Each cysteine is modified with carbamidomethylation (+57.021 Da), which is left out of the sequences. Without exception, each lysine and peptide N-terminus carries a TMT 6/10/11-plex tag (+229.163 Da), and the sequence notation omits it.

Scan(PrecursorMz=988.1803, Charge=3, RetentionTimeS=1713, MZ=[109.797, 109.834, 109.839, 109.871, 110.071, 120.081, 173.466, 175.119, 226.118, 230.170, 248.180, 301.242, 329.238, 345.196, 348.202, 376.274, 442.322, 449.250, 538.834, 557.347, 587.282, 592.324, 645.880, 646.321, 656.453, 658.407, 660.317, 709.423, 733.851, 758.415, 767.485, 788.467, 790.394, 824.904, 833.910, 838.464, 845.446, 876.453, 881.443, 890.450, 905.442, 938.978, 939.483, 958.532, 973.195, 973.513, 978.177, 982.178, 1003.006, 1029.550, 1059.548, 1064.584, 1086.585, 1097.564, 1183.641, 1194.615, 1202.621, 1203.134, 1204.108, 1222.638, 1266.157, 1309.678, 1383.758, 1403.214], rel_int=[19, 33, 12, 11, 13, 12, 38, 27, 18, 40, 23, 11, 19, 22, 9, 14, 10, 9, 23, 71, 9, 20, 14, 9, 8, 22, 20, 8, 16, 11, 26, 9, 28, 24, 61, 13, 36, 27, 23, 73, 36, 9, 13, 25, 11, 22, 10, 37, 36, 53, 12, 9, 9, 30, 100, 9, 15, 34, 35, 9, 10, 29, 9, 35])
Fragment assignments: [(175.12, "y1"), (758.42, "y7"), (845.45, "y8"), (958.53, "y9"), (1086.59, "y10"), (1183.64, "y11"), (592.32, "y11++"), (1383.76, "y13"), (1029.55, "y18++"), (1222.64, "y22++"), (1266.16, "y23++"), (1309.68, "y24++"), (345.20, "b1"), (905.44, "b7"), (660.32, "b10++"), (733.85, "b11++"), (790.39, "b12++"), (833.91, "b13++"), (890.45, "b14++"), (938.98, "b15++"), (1003.01, "b16++"), (1059.55, "b17++"), (587.28, "b9-NH3++"), (824.90, "b13-H2O++"), (881.44, "b14-H2O++"), (982.18, "p-H2O+++"), (226.12, "internal PQ"), (120.08, "Imm-F"), (230.17, "tag ion"), (939.48, "b15++ M+1")]
Match: DSSGTIDREEFLSLPQISSNPLATR (99%)
Precursor mass error: -1.9 ppm; Bond coverage: 14 of 24; Protein match: Calcineurin subunit B (CTHT_0067720, G0SGV6); Residues: 36-60; Protein's organism: Chaetomium thermophilum

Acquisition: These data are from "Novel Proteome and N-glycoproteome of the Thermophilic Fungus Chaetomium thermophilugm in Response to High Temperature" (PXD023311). The specimen is from Thermochaetoides thermophila. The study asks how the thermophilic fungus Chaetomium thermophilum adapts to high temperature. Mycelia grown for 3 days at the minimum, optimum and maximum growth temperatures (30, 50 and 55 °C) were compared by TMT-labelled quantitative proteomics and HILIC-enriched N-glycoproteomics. Experimental condition: strain: CGMCC 3.17990; material: mycelium; medium: CCM medium; time: 3 days growth; temperature: 30, 50 and 55 °C mixed in one TMT set; fraction: 2. The peptides come from proteins digested with trypsin. Note that the data were acquired on Q Exactive Plus with HCD fragmentation.